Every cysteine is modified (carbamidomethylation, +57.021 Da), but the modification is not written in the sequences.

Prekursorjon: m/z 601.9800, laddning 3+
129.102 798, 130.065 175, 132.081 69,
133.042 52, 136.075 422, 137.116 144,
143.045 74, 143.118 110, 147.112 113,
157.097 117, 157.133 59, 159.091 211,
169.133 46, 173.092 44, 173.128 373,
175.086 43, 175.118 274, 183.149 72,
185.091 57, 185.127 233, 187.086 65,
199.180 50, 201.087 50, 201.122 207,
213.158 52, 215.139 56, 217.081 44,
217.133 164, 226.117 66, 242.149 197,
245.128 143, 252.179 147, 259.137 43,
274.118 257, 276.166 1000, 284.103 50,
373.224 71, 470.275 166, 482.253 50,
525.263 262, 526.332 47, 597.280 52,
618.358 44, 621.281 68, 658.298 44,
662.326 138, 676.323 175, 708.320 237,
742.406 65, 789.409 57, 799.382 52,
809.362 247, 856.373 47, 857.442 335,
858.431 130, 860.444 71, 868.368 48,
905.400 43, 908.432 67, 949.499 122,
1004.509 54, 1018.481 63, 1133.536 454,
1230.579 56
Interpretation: LSPPFKPQVTSETDTR picked at isotope +1
ID confidence: fairly high, 90%
PTMs: none | Monoisotopic mass: 1801.9210 Da | Cleavages seen: 8 of 15 | Source protein: RAC-alpha serine/threonine-protein kinase (AKT1, P31749) | Precursor neutral mass: 1802.918 Da (M+1 peak)
Annotated peaks: a2 at 173.128 | y1 at 175.118 | b2 at 201.122 | y2-NH3 at 259.137 | y2 at 276.166 | int. PFK at 373.224 | int. PPFK at 470.275 | y5 at 621.281 | y6 at 708.320 | y7 at 809.362 | y8 at 908.432 | y9-H2O at 1018.481 | y10 at 1133.536

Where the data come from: This sample is of Homo sapiens origin. Experimental condition: method: SILAC spike-in standard, Q Exactive LC-MS/MS. Digest: trypsin. Fragmented by HCD.